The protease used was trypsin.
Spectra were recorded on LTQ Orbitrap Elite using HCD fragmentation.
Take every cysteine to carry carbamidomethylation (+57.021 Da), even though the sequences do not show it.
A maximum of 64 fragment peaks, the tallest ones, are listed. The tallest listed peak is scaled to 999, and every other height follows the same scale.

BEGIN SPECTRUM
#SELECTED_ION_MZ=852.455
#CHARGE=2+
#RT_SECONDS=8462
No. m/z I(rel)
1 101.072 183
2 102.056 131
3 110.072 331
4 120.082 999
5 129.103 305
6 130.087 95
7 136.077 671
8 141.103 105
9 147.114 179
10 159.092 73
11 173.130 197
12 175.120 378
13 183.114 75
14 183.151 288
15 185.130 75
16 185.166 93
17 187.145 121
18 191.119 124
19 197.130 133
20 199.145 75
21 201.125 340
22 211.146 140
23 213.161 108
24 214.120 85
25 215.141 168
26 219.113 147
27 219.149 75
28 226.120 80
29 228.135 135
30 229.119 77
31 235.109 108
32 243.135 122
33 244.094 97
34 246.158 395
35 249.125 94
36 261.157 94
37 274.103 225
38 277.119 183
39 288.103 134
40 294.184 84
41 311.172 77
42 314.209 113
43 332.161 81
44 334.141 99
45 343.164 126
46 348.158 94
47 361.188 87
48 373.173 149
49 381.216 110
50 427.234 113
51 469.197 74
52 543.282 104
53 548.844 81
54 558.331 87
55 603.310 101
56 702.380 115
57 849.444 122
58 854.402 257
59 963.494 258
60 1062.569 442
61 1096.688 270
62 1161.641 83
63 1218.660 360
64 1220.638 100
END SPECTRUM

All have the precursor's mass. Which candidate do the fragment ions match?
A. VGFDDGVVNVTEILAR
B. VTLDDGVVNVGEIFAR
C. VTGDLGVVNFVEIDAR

(C)
b and y ions matched: 2 for A, 4 for B and 13 for C.

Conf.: 0.99
Peak assignments: E immonium (102.06), F immonium (120.08), a2 (173.13), y1 (175.12), b2-H2O (183.11), b2 (201.13), y2 (246.16), int(TGD) (274.10), int(GDLG) (343.16), y3 (361.19), b4 (373.17), b6 (543.28), y5 (603.31), y6 (702.38), y7 (849.44), y8 (963.49), y9 (1062.57), y10 (1161.64), y11 (1218.66)